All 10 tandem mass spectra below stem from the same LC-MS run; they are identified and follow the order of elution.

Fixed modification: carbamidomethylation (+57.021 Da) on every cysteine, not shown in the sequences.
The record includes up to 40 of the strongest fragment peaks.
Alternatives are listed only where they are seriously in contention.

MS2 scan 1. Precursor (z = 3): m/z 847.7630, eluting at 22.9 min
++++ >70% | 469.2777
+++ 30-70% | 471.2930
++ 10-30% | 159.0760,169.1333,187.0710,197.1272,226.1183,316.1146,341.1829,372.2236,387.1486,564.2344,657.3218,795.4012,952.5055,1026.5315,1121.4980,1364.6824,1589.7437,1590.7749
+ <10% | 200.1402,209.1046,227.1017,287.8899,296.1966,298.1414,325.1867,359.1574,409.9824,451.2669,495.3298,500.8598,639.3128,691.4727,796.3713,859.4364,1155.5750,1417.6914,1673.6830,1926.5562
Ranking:
1) GEEAAKAPVVPEAHEVGTYHPPQK (confidence 0.90)
Fragment annotation: y3 372.2236; y4 469.2777; y9 1026.5315; y10 1155.5750; y14 1589.7437; y14++ 795.4012; b2 187.0710; b3 316.1146; b4 387.1486; b7 657.3218; b10 952.5055; y4-H2O 451.2669; b7-H2O 639.3128; a2 159.0760; a4 359.1574; internal PV-CO 169.1333; internal PV 197.1272; internal AK 200.1402; internal AH 209.1046; internal PQ 226.1183; internal PE 227.1017; internal PVV 296.1966; internal PEA 298.1414

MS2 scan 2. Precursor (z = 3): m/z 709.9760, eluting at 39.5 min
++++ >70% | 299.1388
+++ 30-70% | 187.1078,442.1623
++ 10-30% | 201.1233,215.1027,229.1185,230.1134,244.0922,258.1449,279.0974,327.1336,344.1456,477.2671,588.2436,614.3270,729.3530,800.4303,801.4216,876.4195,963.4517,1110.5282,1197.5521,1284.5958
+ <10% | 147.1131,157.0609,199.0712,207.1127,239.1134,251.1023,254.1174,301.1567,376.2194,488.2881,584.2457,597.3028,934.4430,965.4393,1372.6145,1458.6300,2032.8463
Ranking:
1) YYDVESSSSFSFDHTTQK (confidence 0.99)
Fragment annotation: y1 147.1131; y3 376.2194; y4 477.2671; y5 614.3270; y6 729.3530; y7 876.4195; y8 963.4517; y9 1110.5282; y10 1197.5521; y11 1284.5958; b2 327.1336; b3 442.1623; y2-NH3 258.1449; y5-NH3 597.3028; a2 299.1388; internal DV-CO 187.1078; internal VE-CO 201.1233; internal DV 215.1027; internal VE 229.1185; internal TQ 230.1134; internal HT 239.1134; internal YD-CO 251.1023; internal YD 279.0974; internal DVE 344.1456

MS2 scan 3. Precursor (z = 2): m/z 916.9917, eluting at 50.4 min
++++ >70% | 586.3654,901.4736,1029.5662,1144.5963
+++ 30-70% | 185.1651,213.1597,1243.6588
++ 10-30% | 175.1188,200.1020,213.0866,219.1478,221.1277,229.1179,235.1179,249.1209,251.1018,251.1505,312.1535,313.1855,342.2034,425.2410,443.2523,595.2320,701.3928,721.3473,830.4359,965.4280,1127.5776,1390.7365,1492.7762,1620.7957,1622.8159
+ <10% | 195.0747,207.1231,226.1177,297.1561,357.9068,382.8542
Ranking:
1) LVETFVDKAEDLQAVR (confidence 0.99)
Fragment annotation: y1 175.1188; y5 586.3654; y6 701.3928; y7 830.4359; y8 901.4736; y9 1029.5662; y10 1144.5963; y11 1243.6588; y12 1390.7365; b2 213.1597; b3 342.2034; b4 443.2523; y10-NH3 1127.5776; b4-H2O 425.2410; a2 185.1651; internal QA 200.1020; internal TF-CO 221.1277; internal VE 229.1179; internal TF 249.1209; internal LQA 313.1855

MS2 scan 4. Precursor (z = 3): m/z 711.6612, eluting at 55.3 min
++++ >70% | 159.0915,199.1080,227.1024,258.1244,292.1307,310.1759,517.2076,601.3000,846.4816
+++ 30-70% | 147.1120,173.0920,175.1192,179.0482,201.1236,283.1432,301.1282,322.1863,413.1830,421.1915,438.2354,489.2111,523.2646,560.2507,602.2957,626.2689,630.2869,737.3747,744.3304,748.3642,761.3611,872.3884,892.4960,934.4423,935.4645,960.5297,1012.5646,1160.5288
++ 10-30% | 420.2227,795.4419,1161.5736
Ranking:
1) TDYHINQTPEWFYQYK (confidence 0.99)
Fragment annotation: y1 147.1120; y2 310.1759; y3 438.2354; y4 601.3000; y5 748.3642; y6 934.4423; y8 1160.5288; b4 517.2076; b5 630.2869; b6 744.3304; b7 872.3884; y3-H2O 420.2227; a4 489.2111; a5 602.2957; internal PEW 413.1830; internal PEWF 560.2507; imm(W) 159.0915

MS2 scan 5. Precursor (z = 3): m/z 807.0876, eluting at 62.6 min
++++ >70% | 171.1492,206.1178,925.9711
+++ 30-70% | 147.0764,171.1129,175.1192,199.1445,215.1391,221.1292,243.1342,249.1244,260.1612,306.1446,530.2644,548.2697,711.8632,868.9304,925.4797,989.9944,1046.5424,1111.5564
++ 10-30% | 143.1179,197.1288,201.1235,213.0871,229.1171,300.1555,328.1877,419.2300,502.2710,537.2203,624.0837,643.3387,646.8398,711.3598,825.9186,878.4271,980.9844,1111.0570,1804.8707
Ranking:
1) VVELEISLDETREQYNNVLR (confidence 0.90)
Fragment annotation: y1 175.1192; y10++ 646.8398; y11++ 711.3598; y14++ 868.9304; y15++ 925.4797; y16++ 989.9944; y17++ 1046.5424; y18++ 1111.0570; b2 199.1445; b3 328.1877; y16-H2O++ 980.9844; a2 171.1492; y11++ isotope 711.8632; y18++ isotope 1111.5564

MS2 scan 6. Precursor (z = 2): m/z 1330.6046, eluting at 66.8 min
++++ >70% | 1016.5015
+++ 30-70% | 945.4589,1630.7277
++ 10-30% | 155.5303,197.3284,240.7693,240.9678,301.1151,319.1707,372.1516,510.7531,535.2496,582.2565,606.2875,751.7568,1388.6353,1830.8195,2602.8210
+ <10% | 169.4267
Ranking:
1) DNAALDMVTVNENAADAPLEASEGSR (confidence 0.90)
Fragment annotation: y3 319.1707; y5 535.2496; y6 606.2875; y9 945.4589; y10 1016.5015; y16 1630.7277; y18 1830.8195; b3 301.1151; b4 372.1516; b6-H2O 582.2565

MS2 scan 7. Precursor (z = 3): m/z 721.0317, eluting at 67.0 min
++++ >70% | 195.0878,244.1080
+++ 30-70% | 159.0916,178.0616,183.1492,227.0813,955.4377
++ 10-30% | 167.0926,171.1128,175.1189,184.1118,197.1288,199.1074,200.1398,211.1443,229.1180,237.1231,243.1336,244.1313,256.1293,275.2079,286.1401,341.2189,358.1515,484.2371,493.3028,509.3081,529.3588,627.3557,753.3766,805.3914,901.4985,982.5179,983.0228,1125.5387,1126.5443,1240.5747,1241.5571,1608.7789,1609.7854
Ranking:
1) WGVPIPTGLDGLSDEDYAKK (confidence 0.90)
Fragment annotation: y2 275.2079; y4 509.3081; y6 753.3766; y8 955.4377; y10 1125.5387; y11 1240.5747; y15 1608.7789; b2 244.1080; internal PTG 256.1293; internal GLD 286.1401; internal PTGLD 484.2371; imm(W) 159.0916; y10 isotope 1126.5443; y15 isotope 1609.7854

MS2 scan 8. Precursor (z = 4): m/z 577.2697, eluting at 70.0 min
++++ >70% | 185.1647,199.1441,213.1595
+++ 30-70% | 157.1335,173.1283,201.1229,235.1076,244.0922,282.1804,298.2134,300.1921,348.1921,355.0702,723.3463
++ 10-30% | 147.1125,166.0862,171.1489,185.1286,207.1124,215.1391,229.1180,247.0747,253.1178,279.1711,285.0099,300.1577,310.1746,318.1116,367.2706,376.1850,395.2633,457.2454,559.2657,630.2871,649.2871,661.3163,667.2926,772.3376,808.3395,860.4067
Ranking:
1) ALDQMAMDAIESGIHHEFYK (confidence 0.90)
Fragment annotation: y1 147.1125; y2 310.1746; y3 457.2454; y5 723.3463; y6 860.4067; y9++ 559.2657; b2 185.1286; b3 300.1577; b6 630.2871; a2 157.1335; internal AMD 318.1116

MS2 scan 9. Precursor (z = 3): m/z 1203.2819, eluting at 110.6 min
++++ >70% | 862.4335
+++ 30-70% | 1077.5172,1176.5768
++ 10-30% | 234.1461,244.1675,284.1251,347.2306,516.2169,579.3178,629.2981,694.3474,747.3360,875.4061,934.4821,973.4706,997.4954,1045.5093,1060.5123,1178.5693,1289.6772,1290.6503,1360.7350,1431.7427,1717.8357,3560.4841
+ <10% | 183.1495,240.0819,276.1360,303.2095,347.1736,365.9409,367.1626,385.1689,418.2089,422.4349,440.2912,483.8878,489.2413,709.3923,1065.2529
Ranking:
1) KDMSDGLQTTVNLGSGLIAGFAAAIVSQPADTMLSK (confidence 0.90)
Fragment annotation: y2 234.1461; y3 347.2306; y5 579.3178; y6 694.3474; y8 862.4335; y10 1077.5172; y12 1289.6772; y13 1360.7350; y14 1431.7427; b7 747.3360; b8 875.4061; b11 1176.5768; b17 1717.8357; y9-NH3 973.4706; y10-NH3 1060.5123; a3 347.1736; internal AGF 276.1360; internal PAD 284.1251; internal PADTM 516.2169; internal PADTML 629.2981

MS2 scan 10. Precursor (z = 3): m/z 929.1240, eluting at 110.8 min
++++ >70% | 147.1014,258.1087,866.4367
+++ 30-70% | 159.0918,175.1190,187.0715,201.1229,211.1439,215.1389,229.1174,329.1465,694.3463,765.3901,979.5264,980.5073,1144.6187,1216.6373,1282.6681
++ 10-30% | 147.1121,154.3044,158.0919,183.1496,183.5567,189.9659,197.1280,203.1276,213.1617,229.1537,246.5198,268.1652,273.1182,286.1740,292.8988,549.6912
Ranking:
1) DAAAVDDASVQSVLYSDVLTAVSFADR (confidence 0.90)
Fragment annotation: y1 175.1190; y6 694.3463; y7 765.3901; y8 866.4367; y9 979.5264; b2 187.0715; b3 258.1087; b4 329.1465; y1-NH3 158.0919; y2-NH3 273.1182; internal LT-H2O 197.1280; internal VL 213.1617; internal LT 215.1389; internal LTA-H2O 268.1652; internal LTA 286.1740

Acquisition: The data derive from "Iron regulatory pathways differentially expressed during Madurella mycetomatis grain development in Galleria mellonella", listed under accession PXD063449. Source organism: Madurella mycetomatis. Recorded for this sample: strain: MM55; material: mycelia; treatment: iron limitation; time: 7 days; medium: iron-deplete yeast nitrogen base with glucose and glutamine, pH 6.5; extract: SDS lysate, FASP tryptic digest. The peptides come from proteins digested with trypsin. Spectra were acquired by HCD fragmentation; the instrument was Q Exactive.